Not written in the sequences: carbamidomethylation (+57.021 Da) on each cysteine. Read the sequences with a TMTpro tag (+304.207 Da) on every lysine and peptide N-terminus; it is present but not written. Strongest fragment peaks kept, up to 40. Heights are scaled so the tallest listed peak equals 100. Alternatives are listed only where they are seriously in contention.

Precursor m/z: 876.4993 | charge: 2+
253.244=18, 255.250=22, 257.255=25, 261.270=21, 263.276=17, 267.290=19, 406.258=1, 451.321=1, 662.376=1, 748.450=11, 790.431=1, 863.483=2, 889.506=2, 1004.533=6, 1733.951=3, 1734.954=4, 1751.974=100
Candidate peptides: {"TQQQVDPEAK": "probable"}
PTMs: only the fixed ones; Elemental formula: C63[13C]14H128N16[15N]4O25; Backbone bonds with an ion: 6 of 9; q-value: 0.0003; Neutral mass: 1750.984 Da; Order not fixed by the main ion series: P7-A9
Assignments:
- y1, 451.321
- y4, 748.450
- y5, 863.483
- b1, 406.258
- b3, 662.376
- b4, 790.431
- b5, 889.506
- b6, 1004.533
- prec, 1751.974

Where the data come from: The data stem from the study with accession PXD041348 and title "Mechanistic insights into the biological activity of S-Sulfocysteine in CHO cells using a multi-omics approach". The sample originates from Cricetulus griseus. Experimental condition: run type: fraction series; strain: CHO-K1 GS; material: cells; extract: tryptic peptides, high pH reversed-phase fraction; fraction: fraction 1. Enzyme used for proteolysis: trypsin. The mass spectrometer was timsTOF Pro.